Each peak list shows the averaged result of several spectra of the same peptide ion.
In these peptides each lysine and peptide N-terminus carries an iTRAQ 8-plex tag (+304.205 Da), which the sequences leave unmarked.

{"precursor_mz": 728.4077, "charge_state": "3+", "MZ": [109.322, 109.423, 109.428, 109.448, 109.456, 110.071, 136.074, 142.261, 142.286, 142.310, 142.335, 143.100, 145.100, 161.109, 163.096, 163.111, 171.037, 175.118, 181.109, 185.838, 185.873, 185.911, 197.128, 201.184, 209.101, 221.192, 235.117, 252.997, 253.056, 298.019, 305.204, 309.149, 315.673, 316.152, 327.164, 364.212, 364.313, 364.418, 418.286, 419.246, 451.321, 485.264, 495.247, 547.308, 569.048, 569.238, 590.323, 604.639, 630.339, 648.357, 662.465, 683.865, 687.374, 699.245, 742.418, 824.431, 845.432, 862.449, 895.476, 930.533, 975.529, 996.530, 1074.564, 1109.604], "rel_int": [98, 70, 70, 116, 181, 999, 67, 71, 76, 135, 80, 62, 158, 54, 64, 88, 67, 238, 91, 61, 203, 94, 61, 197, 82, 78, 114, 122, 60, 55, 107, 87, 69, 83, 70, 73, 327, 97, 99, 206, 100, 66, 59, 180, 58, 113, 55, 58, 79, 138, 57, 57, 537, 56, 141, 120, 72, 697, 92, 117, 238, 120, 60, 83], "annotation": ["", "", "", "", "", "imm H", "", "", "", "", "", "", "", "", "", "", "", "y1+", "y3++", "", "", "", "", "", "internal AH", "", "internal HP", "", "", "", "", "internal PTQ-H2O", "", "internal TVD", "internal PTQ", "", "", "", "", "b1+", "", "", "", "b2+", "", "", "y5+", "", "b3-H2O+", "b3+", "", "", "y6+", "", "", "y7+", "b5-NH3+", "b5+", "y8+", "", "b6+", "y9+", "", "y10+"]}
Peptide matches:
1. NQTVDLVLTAHPTQSVR	99%
Modifications: only the fixed ones | Elemental formula: C87[13C]7H159N28[15N]O30 | Calculated mass: 2182.2013 Da | Intensity explained: 52% | Bonds covered: 13 of 16 | Order not shown by the fragments: V4-D5, T13-Q14, S15-V16

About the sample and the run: Species of origin: Arabidopsis thaliana. MS2 fragmentation method: HCD.